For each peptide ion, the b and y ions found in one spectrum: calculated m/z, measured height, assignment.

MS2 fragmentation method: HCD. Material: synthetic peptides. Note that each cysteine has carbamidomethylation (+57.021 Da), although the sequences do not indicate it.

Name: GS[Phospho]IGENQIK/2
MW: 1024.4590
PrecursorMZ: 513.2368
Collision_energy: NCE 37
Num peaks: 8
147.113 16 y1
225.027 1 b2
260.197 10 y2
388.255 3 y3
502.298 16 y4
631.341 9 y5
688.362 100 y6
801.446 2 y7

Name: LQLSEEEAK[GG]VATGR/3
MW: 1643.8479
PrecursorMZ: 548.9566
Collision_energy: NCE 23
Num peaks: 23
175.119 2 y1
232.140 3 y2
242.150 35 b2
333.188 8 y3
355.234 8 b3
373.219 6 y6^2+
404.225 17 y4
408.738 5 y7^2+
473.259 2 y8^2+
503.294 21 y5
571.788 4 b9^2+
602.302 5 y10^2+
645.818 30 y11^2+
656.841 2 b11^2+
700.351 4 b6
702.360 100 y12^2+
707.365 3 b12^2+
745.432 4 y6
766.389 8 y13^2+
816.469 3 y7
829.394 2 b7
900.431 3 b8
945.511 3 y8

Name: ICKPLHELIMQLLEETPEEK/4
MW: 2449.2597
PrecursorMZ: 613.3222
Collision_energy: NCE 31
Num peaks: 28
147.113 4 y1
251.629 5 y4^2+
274.122 18 b2
276.155 11 y2
302.153 4 y5^2+
405.198 3 y3
439.731 4 b7^2+
455.246 4 b11^3+
487.737 3 y8^2+
496.273 20 b8^2+
502.251 61 y4
552.815 46 b9^2+
603.298 27 y5
618.336 45 b10^2+
682.365 100 b11^2+
732.341 33 y6
738.907 41 b12^2+
749.413 2 b6
795.449 4 b13^2+
859.970 3 b14^2+
861.384 74 y7
878.455 3 b7
974.468 23 y8
991.539 7 b8
1087.552 3 y9
1104.623 9 b9
1235.664 5 b10
1363.723 4 b11

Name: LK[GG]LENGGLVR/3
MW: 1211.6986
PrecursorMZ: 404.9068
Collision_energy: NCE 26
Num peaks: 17
175.119 21 y1
194.139 12 y3^2+
222.650 6 y4^2+
251.161 3 y5^2+
274.187 100 y2
299.682 5 b4^2+
356.229 16 b2
356.703 5 b5^2+
385.214 6 b6^2+
387.271 48 y3
444.293 44 y4
469.313 12 b3
501.314 49 y5
550.315 9 y9^2+
615.357 21 y6
826.442 7 b7
857.484 3 y8

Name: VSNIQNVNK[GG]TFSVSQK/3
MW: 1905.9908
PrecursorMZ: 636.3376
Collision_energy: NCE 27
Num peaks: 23
147.113 34 y1
187.108 54 b2
275.171 13 y2
301.151 47 b3
362.203 77 y3
414.235 23 b4
461.272 22 y4
519.783 21 y8^2+
542.293 14 b5
548.304 71 y5
576.804 27 y9^2+
656.336 19 b6
683.360 30 y11^2+
695.372 78 y6
747.389 51 y12^2+
796.420 95 y7
803.931 55 y13^2+
860.952 70 y14^2+
904.469 100 y15^2+
1038.558 24 y8
1152.601 45 y9
1251.669 16 y10
1365.712 24 y11

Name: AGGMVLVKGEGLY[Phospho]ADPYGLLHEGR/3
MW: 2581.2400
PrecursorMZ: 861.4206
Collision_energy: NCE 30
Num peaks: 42
129.066 2 b2
175.119 3 y1
186.087 8 b3
232.140 13 y2
249.625 6 y4^2+
306.167 2 y5^2+
317.128 15 b4
361.183 11 y3
391.219 7 y7^2+
416.196 15 b5
472.751 5 y8^2+
498.242 29 y4
521.277 100 y9^2+
529.280 18 b6
556.810 2 b12^2+
578.791 6 y10^2+
611.326 25 y5
614.309 4 y11^2+
628.349 11 b7
678.325 2 b13^2+
724.410 9 y6
735.824 3 y12^2+
771.357 5 b15^2+
781.432 42 y7
813.465 2 b9
820.877 3 y14^2+
913.909 13 y16^2+
929.926 2 b18^2+
942.508 9 b10
944.495 21 y8
977.957 19 y17^2+
999.529 5 b11
1027.491 11 y18^2+
1041.548 77 y9
1084.033 13 y19^2+
1112.613 10 b12
1133.567 9 y20^2+
1156.575 12 y10
1227.612 10 y11
1355.643 2 b13
1470.641 3 y12
1541.707 16 b15